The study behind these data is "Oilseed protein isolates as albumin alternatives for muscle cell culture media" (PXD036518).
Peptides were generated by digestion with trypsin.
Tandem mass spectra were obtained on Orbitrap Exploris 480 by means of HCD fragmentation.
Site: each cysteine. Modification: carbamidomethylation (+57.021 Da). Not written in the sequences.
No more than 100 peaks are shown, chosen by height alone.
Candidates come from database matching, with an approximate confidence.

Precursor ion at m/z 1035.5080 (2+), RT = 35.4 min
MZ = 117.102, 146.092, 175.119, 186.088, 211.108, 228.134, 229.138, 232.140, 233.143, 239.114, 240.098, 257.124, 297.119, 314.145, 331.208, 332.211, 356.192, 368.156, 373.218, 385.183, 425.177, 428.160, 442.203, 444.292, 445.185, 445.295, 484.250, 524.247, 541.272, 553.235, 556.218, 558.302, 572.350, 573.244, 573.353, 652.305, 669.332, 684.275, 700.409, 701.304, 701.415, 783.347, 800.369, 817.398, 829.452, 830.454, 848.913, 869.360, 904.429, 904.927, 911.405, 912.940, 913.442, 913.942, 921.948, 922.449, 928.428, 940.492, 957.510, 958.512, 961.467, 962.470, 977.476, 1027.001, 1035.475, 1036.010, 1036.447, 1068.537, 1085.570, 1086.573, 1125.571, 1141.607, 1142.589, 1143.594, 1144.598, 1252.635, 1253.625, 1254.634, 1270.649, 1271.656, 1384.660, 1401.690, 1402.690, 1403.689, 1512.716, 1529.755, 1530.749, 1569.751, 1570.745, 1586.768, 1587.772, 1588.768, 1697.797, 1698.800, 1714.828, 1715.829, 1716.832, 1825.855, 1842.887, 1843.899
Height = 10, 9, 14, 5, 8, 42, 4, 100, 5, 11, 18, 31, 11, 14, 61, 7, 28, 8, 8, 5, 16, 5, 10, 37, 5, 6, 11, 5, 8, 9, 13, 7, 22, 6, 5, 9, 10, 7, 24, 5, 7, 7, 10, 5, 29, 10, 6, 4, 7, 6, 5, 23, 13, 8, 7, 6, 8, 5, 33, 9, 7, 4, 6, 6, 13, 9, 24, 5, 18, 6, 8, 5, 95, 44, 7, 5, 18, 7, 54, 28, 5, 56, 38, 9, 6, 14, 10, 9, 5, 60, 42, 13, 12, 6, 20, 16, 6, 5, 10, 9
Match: VQQQGQMQGQQQ[Deamidated]QQIVGR 0.99
PTMs: deamidation on Q12
Elemental formula: C83H140N30O30S
Calculated mass: 2069.0072 Da
Matched intensity: 81%
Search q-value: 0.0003
Protein's organism: Brassica napus
Order taken from the database: V1-Q2
Assigned peaks:
175.119: y1
232.140: y2
331.208: y3
444.292: y4
572.350: y5
700.409: y6
829.452: y7
957.510: y8
1085.570: y9
1142.589: y10
1270.649: y11
1401.690: y12
1529.755: y13
1586.768: y14
1714.828: y15
1842.887: y16
921.948: y16++
228.134: b2
356.192: b3
484.250: b4
541.272: b5
669.332: b6
800.369: b7
928.428: b8
940.492: y8-NH3
1068.537: y9-NH3
1125.571: y10-NH3
1253.625: y11-NH3
1384.660: y12-NH3
1512.716: y13-NH3
1569.751: y14-NH3
1697.797: y15-NH3
1825.855: y16-NH3
211.108: b2-NH3
524.247: b5-NH3
652.305: b6-NH3
783.347: b7-NH3
911.405: b8-NH3
1027.001: precursor-NH3++
186.088: internal QG
257.124: internal QQ
314.145: internal QQG
385.183: internal QQQ
442.203: internal QQQG
445.185: internal QGQM
229.138: b2 iso1
233.143: y2 iso1
332.211: y3 iso1
445.295: y4 iso1
573.353: y5 iso1
701.415: y6 iso1
830.454: y7 iso1
922.449: y16++ iso1
958.512: y8 iso1
1086.573: y9 iso1
1143.594: y10 iso1
1144.598: y10 iso2
1254.634: y11-NH3 iso1
1271.656: y11 iso1
1402.690: y12 iso1
1403.689: y12 iso2
1530.749: y13 iso1
1570.745: y14-NH3 iso1
1587.772: y14 iso1
1588.768: y14 iso2
1698.800: y15-NH3 iso1
1715.829: y15 iso1
1716.832: y15 iso2
1843.899: y16 iso1